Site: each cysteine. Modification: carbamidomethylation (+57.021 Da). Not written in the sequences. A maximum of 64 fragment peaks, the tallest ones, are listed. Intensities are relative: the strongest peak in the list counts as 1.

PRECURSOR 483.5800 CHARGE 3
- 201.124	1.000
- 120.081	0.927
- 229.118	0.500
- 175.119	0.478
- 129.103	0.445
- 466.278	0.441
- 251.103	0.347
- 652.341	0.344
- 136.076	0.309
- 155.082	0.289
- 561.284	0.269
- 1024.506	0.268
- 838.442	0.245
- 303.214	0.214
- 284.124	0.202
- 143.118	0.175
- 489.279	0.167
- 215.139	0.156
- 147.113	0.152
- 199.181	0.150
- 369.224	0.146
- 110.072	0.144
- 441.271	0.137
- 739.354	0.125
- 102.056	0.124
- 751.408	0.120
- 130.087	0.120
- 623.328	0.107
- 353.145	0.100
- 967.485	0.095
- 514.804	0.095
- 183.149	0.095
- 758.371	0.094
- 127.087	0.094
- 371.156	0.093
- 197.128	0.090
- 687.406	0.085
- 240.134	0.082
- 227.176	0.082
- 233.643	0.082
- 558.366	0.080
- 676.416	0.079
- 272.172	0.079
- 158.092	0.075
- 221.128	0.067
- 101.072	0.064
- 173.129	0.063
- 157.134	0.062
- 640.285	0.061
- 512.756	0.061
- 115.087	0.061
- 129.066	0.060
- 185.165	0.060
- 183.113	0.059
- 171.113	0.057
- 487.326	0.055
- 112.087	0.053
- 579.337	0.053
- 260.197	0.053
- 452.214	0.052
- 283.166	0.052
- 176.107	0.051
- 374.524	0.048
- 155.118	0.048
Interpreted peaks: imm(E) (102.056), imm(R-NH3) (112.087), imm(Y) (136.076), y1-NH3 (158.092), y1 (175.119), a2 (201.124), b2 (229.118), internal PGE (284.124), y2 (303.214), internal PGES (371.156), y10 3+ (374.524), y4 (489.279), y9 2+ (512.756), y10 2+ (561.284), y5 (652.341), y6 (751.408), y7 (838.442), y8 (967.485), y9 (1024.506)
Candidates:
1. N(deam)LVPGESVYGEKR 0.90
Elemental formula: C63H101N17O22
Calculated monoisotopic mass: 1447.7307 Da
Mass error: -8.6 ppm
Bond coverage: 10 of 12
Protein match: rRNA 2'-O-methyltransferase fibrillarin (FBL, P22087)
Protein's organism: Homo sapiens
Observed mass: 1447.718 Da
Residues whose order the peaks leave open: N1-L2, G10-E11

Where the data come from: Taxon: Homo sapiens. Enzymatic digestion was performed using trypsin. The fragmentation method was HCD.